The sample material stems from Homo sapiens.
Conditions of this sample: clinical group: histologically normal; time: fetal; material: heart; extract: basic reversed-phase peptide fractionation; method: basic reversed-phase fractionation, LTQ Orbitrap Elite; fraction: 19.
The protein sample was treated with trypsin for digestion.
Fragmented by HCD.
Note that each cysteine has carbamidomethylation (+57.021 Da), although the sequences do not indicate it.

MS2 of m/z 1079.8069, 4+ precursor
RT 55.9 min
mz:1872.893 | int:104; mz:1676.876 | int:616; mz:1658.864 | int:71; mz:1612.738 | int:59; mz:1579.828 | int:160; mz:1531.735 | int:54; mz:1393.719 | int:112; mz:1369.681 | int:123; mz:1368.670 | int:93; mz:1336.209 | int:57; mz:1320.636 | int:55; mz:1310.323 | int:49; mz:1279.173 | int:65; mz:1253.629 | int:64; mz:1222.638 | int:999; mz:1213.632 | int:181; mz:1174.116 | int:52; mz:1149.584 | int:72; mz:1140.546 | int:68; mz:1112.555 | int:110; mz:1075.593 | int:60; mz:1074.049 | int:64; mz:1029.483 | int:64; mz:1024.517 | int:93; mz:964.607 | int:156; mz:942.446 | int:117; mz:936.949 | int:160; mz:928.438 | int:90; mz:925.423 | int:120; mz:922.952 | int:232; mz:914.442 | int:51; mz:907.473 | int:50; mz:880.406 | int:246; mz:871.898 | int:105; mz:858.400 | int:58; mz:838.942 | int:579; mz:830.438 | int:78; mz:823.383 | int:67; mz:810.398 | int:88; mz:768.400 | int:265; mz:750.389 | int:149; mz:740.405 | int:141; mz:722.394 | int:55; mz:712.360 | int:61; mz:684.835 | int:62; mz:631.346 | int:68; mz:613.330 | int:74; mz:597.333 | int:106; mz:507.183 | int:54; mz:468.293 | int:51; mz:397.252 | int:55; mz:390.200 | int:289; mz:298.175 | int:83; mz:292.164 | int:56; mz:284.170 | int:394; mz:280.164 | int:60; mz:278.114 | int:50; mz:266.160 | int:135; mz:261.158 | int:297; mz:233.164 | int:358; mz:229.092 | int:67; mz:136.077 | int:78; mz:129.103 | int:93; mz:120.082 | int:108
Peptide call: LFEYKEDSKLDYNNIPTVVFSHPPIGTVGLTEDEAIHK [very strong]
Elemental formula: C197H299N47O62
Calculated mass: 4315.1689 Da
Peak assignments:
1222.638 → y23++
1676.876 → y16+
838.942 → y16++
284.170 → y2+
233.164 → a2+
261.158 → b2+
390.200 → b3+
880.406 → b14++
1213.632 → y23-H2O++
936.949 → b15++
1579.828 → y15+
266.160 → y2-H2O+
1369.681 → y13+
925.423 → b7+
942.446 → y8+
1112.555 → y10+
120.082 → imm(F)
597.333 → y5+
871.898 → b14-NH3++
1872.893 → b15+
129.103 → y1-H2O+
1368.670 → b11+
1024.517 → y19++
928.438 → b15-NH3++
810.398 → b6+
298.175 → int. PTV
136.077 → imm(Y)
830.438 → y16-NH3++
1658.864 → y16-H2O+
1140.546 → b9+
631.346 → int. PTVVFS
229.092 → int. NN
823.383 → b13++
1279.173 → y24++
1253.629 → b10+
1074.049 → y20++
684.835 → b11++
712.360 → y6+
280.164 → int. PTV-H2O
1336.209 → y25++
292.164 → int. YK
397.252 → y3+
1320.636 → b22++
507.183 → int. DYNN
1531.735 → b12+
1174.116 → y22++
468.293 → y4+
907.473 → y17++
278.114 → int. YN